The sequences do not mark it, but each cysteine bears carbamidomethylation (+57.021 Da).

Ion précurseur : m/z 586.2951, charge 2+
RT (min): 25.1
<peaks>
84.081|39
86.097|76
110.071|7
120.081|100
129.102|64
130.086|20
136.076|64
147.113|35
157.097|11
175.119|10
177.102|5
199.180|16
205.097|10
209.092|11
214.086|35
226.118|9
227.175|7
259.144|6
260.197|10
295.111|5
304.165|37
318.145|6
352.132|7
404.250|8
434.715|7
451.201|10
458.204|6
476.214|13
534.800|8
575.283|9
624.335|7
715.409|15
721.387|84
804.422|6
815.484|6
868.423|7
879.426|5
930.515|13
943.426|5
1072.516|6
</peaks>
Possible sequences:
- VGFM(ox)PGYSAVK, 0.99
Elemental formula: C54H82N12O15S
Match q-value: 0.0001
Protein match: Alanine racemase (Cthe_2697, A3DIW7)
Residues: 140-150
Protein's organism: Acetivibrio thermocellus
Precursor neutral mass: 1170.576 Da
Interpreted peaks: imm(K-17) at 84.081, imm(F) at 120.081, a2 at 129.102, y1-17 at 130.086, imm(Y) at 136.076, y1 at 147.113, b2 at 157.097, internal GF-28 at 177.102, internal GF at 205.097, internal FM(ox) at 295.111, b3 at 304.165, internal PGY at 318.145, internal GFM(ox) at 352.132, y4 at 404.250, y8^2 at 434.715, b4 at 451.201, internal PGYSA at 476.214, internal PGYSAV at 575.283, y6 at 624.335, y7 at 721.387, y8-64 at 804.422, y8 at 868.423, y10 at 1072.516

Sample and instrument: Sample details: organism: SEM1b microbial consortium (Ruminiclostridium thermocellum, Coprothermobacter proteolyticus, Methanothermobacter thermautotrophicus and others); material: cells from culture; medium: spruce cellulose medium; time: 23 h. The sample was digested using trypsin. Fragmentation was carried out by HCD, with Q Exactive as the instrument.